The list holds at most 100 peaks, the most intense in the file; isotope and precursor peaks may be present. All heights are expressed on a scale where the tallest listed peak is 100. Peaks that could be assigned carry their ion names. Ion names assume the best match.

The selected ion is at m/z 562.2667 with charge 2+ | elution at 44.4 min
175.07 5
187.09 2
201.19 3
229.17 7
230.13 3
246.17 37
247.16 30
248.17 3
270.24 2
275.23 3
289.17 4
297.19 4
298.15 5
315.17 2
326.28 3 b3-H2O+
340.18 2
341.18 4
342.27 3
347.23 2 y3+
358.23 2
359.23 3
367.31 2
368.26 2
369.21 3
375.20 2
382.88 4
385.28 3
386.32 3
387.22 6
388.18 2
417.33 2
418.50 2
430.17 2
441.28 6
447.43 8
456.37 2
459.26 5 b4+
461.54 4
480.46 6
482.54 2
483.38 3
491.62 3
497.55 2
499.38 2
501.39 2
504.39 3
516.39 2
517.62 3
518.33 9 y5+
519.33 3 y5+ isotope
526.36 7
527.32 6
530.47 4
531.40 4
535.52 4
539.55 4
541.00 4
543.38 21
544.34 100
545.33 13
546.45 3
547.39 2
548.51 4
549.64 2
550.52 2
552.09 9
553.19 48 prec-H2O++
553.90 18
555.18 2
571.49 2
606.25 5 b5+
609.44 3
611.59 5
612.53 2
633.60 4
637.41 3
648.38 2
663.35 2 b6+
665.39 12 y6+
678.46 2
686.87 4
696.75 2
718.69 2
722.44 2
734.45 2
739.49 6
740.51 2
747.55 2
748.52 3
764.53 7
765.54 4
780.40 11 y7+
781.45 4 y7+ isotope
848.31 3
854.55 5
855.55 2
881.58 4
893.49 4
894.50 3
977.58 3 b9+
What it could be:
* (fo)-LTTDFGNAEK | 85%
Elemental formula: C48H74N12O19; Monoisotopic mass: 1122.5193 Da; Mass error: -0.4 ppm; Intensity explained: 18%; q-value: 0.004; Protein: Transferrin receptor protein 1 (TFRC, P02786); Position in protein: 656-665; Species: Homo sapiens; Residues whose order the peaks leave open: L1-T3, A8-E9

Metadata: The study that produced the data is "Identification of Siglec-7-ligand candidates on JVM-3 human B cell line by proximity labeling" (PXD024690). The sample was obtained from Homo sapiens. Conditions of this sample: strain: JVM-3; material: cells; treatment: Siglec-7-Fc bait; extract: streptavidin pull-down of proximity-biotinylated proteins. The proteins were cleaved with trypsin. Which instrument and fragmentation? LTQ Orbitrap Elite and CID. Fragments were measured at unit resolution, so match them within 0.5 m/z.